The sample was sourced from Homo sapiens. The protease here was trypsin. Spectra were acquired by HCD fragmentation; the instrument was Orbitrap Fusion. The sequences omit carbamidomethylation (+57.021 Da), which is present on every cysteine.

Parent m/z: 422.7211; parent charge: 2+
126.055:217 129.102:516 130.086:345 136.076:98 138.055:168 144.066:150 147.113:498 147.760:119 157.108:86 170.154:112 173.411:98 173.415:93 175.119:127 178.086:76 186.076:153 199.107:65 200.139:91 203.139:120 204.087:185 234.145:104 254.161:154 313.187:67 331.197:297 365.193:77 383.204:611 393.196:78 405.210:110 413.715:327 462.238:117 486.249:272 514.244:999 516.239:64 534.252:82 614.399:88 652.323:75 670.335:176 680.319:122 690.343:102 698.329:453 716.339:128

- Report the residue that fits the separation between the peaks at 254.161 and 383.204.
  A residue mass of 129.043, that of glutamate (E), matches the observed gap of 129.043.

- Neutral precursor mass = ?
  Multiplying (m/z − 1.00728) by 2 gives a neutral mass of 843.428 Da.

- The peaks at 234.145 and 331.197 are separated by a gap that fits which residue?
  Difference 97.052, in line with proline (P) (residue mass 97.053).

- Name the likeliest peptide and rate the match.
  RPEMPSK, probability 0.99

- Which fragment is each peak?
  129.102 -> y1-H2O; 130.086 -> y1-NH3; 147.113 -> y1; 234.145 -> y2; 254.161 -> b2; 313.187 -> y3-H2O; 331.197 -> y3; 365.193 -> b3-H2O; 383.204 -> b3; 413.715 -> p-H2O^2+; 462.238 -> y4; 486.249 -> a4; 514.244 -> b4; 670.335 -> a6; 680.319 -> b6-H2O; 698.329 -> b6

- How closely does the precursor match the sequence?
  Error in ppm: +0.4 (calculated m/z 422.7209).